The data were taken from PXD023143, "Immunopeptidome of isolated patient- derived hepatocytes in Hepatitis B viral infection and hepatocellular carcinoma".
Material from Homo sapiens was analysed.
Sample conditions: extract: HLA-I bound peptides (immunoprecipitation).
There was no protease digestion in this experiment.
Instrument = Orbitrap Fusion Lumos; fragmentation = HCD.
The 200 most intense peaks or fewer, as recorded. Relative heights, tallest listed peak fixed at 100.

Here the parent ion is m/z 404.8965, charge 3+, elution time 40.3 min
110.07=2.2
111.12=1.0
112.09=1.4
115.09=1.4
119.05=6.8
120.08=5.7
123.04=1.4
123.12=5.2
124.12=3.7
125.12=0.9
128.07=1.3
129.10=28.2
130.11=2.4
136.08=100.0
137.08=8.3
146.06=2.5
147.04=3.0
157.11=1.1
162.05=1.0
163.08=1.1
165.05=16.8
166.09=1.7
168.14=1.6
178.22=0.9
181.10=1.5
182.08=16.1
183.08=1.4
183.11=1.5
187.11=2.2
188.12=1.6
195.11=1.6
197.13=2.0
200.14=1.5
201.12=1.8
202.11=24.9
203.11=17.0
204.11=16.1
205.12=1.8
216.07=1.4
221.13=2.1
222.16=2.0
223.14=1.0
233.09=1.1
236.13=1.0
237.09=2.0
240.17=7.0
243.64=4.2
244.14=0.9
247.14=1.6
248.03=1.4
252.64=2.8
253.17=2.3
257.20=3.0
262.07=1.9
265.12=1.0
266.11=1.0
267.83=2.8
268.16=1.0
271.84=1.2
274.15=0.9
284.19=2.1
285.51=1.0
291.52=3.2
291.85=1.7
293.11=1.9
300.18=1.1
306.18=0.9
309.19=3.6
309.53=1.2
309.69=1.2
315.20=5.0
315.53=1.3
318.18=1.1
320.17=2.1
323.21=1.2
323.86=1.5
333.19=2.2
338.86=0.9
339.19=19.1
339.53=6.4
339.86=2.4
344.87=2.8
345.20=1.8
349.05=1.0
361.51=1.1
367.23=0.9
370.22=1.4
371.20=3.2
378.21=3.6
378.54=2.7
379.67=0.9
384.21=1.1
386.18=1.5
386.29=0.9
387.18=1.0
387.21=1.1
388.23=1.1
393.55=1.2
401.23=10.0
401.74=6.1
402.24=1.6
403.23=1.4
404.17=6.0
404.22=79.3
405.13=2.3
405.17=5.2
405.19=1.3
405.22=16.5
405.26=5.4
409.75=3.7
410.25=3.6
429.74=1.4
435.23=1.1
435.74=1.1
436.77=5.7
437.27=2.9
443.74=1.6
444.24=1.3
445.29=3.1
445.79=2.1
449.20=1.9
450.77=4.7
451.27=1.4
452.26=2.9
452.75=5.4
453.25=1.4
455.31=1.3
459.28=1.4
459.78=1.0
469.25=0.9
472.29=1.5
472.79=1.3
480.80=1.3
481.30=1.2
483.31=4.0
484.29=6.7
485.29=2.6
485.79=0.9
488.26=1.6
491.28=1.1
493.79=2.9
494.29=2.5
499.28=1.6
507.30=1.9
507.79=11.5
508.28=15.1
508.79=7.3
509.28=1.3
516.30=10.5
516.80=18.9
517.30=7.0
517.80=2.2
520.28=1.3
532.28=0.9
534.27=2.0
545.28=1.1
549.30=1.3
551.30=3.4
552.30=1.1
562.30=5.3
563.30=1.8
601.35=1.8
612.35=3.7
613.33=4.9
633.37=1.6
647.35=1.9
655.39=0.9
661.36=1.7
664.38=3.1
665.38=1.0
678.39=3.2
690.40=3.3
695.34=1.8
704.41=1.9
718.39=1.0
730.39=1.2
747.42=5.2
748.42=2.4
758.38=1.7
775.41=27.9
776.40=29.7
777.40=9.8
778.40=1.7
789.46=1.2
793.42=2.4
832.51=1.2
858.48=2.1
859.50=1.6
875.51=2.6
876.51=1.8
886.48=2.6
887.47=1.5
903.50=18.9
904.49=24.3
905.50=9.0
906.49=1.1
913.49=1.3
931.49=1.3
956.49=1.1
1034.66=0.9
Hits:
1. KKYELRVNY, probability 0.99
Mods: none; Formula: C56H89N15O15; Calculated mass: 1211.6663 Da; Explained intensity: 36%; Bond coverage: 7 of 8; Protein's organism: Homo sapiens; Residues the ladder does not order: none
Ion assignments: 112.09 -> immonium R-NH3, 129.10 -> b2 2+, 136.08 -> immonium Y, 137.08 -> immonium Y iso1, 182.08 -> y1, 183.08 -> y1 iso1, 240.17 -> b2-NH3, 257.20 -> b2, 265.12 -> YE-CO internal, 293.11 -> YE internal, 370.22 -> RVN internal, 401.23 -> b6-NH3 2+, 401.74 -> b6-NH3 2+ iso1, 402.24 -> b6-NH3 2+ iso2, 403.23 -> b3-NH3, 409.75 -> b6 2+, 410.25 -> b6 2+ iso1, 450.77 -> b7-NH3 2+, 451.27 -> b7-NH3 2+ iso1, 459.28 -> b7 2+, 483.31 -> LRVN internal, 507.30 -> b8-H2O 2+, 507.79 -> b8-NH3 2+, 516.30 -> b8 2+, 532.28 -> b4-NH3, 534.27 -> y4-NH3, 549.30 -> b4, 551.30 -> y4, 552.30 -> y4 iso1, 562.30 -> YELR internal, 563.30 -> YELR internal iso1, 647.35 -> y5-NH3, 664.38 -> y5, 665.38 -> y5 iso1, 775.41 -> y6-H2O, 776.40 -> y6-NH3, 777.40 -> y6-NH3 iso1, 778.40 -> y6-NH3 iso2, 793.42 -> y6, 956.49 -> y7